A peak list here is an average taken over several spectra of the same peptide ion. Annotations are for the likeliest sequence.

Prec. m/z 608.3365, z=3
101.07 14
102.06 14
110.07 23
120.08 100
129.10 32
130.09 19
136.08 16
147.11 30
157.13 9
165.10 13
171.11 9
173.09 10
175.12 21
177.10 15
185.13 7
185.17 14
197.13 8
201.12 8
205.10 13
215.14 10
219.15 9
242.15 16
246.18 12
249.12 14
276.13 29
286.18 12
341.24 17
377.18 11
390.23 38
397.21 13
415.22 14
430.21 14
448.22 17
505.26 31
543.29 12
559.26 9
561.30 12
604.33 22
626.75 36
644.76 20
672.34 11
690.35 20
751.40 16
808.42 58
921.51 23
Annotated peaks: 147.11 is y1 +K, 246.18 is y2 +V, 390.23 is y4 +GS, 505.26 is y5 +N(+0.98), 604.33 is y6 +V, 751.40 is y7 +F, 808.42 is y8 +G, 921.51 is y9 +I, 276.13 is b2 +FQ, 377.18 is b3 +T, 448.22 is b4 +A, 561.30 is b5 +I, 690.35 is b6 +E, 129.10 is y1-H2O, 130.09 is y1-NH3, 430.21 is b4-H2O, 543.29 is b5-H2O, 672.34 is b6-H2O, 157.13 is int AI-CO, 171.11 is int IG, 173.09 is int TA, 177.10 is int GF-CO, 185.13 is int AI, 205.10 is int GF, 286.18 is int TAI, 415.22 is int TAIE, 101.07 is imm(Q), 102.06 is imm(E), 120.08 is imm(F)
Interpretation: FQTAIELVIGFVN(+0.98)GSVK
Confidence in the match: confident
Elemental formula: C85H135N19O25
Cleavages seen: 13 of 16
Protein: ATP synthase subunit a (atpB, P0AB98)
Residues: 75-91
Order not shown by the fragments: F1-Q2, L7-V8, G14-S15

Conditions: The sample was obtained from Escherichia coli. MS/MS fragmentation: HCD.